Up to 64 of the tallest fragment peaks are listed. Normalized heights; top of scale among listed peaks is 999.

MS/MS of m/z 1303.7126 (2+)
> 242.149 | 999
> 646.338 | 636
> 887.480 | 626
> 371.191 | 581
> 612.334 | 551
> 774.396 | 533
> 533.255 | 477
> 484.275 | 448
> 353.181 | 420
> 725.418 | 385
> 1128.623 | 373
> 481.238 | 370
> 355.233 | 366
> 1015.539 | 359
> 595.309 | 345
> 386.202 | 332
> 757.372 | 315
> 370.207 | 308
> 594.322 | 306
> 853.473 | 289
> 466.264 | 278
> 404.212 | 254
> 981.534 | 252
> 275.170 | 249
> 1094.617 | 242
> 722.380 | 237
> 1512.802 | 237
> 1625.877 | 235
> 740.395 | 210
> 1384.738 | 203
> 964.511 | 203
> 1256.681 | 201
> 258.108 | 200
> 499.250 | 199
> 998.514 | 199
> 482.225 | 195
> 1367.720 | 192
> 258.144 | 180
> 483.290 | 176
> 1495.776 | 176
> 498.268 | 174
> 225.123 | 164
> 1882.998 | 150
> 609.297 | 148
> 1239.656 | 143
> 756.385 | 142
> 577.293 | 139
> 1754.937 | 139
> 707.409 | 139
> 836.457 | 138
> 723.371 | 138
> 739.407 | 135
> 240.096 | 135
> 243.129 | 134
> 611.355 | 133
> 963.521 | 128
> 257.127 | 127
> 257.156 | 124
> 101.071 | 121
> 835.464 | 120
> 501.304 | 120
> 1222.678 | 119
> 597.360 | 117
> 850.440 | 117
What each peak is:
275.17	y2
404.21	y3
533.26	y4
646.34	y5
774.40	y6
887.48	y7
1015.54	y8
1128.62	y9
1256.68	y10
1384.74	y11
1512.80	y12
1625.88	y13
242.15	b2
355.23	b3
484.28	b4
612.33	b5
725.42	b6
853.47	b7
981.53	b8
1094.62	b9
1222.68	b10
257.16	y2-H2O
258.14	y2-NH3
386.20	y3-H2O
756.39	y6-H2O
757.37	y6-NH3
998.51	y8-NH3
1239.66	y10-NH3
1367.72	y11-NH3
1495.78	y12-NH3
225.12	b2-NH3
466.26	b4-H2O
594.32	b5-H2O
595.31	b5-NH3
707.41	b6-H2O
835.46	b7-H2O
963.52	b8-H2O
964.51	b8-NH3
240.10	internal-EQ-H2O
243.13	internal-LE
257.13	internal-QQ
258.11	internal-EQ
353.18	internal-QLE-H2O
370.21	internal-QIQ
371.19	internal-QLE
483.29	internal-IQQL
498.27	internal-QIQQ
499.25	internal-QLEQ
101.07	Imm-Q
Interpretation: LQLEQIQQLQQQLQLQLEEQK
Certainty: 0.99
Other contenders: none in contention
Modifications: none
Molecular formula: C113H192N32O38
Error: +1.2 ppm
Bond coverage: 18 of 20
Source protein: Protein bassoon (Bsn, O88737)
Residues: 2458-2478
Observed mass: 2605.411 Da

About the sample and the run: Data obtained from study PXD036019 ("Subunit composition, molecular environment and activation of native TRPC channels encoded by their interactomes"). Species in the dataset: Mus musculus and Rattus norvegicus. Recorded for this sample: material: brain plasma membrane-enriched fraction; genotype: TRPC1 knockout; treatment: affinity purification with anti-TRPC1 antibodies (1A+1B); extract: solubilised in ComplexioLyte CL-91. Cleavage enzyme: trypsin.